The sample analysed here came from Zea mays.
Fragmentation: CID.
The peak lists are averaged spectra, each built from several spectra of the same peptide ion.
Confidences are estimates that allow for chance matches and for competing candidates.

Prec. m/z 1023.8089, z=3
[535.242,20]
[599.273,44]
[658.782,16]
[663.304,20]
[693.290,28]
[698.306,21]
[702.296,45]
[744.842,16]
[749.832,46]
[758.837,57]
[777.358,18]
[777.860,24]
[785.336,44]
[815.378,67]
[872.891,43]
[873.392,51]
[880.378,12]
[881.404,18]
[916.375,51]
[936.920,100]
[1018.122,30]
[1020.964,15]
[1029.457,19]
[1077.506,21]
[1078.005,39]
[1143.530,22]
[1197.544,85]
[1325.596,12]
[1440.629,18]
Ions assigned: 535.242 y4, 599.273 y10(2+), 658.782 b12(2+), 663.304 y11(2+), 693.290 b13-18(2+), 698.306 y5, 702.296 b13(2+), 749.832 b14-18(2+), 758.837 b14(2+), 777.358 y13(2+), 777.860 y13(2+) M+1, 785.336 y6, 815.378 b15(2+), 872.891 b16(2+), 873.392 b16(2+) M+1, 916.375 y7, 936.920 b17(2+), 1018.122 precursor-17(3+), 1020.964 b19(2+), 1029.457 y8, 1077.506 b20(2+), 1078.005 b20(2+) M+1, 1197.544 y10, 1325.596 y11, 1440.629 y12
Proposed peptide: IPYHAPSFGGC[Carbamidomethyl]ESIIDQPAIMSYWDSK
How sure: 90%
Chemical formula: C139H201N33O42S2; Calculated monoisotopic mass: 3068.4048 Da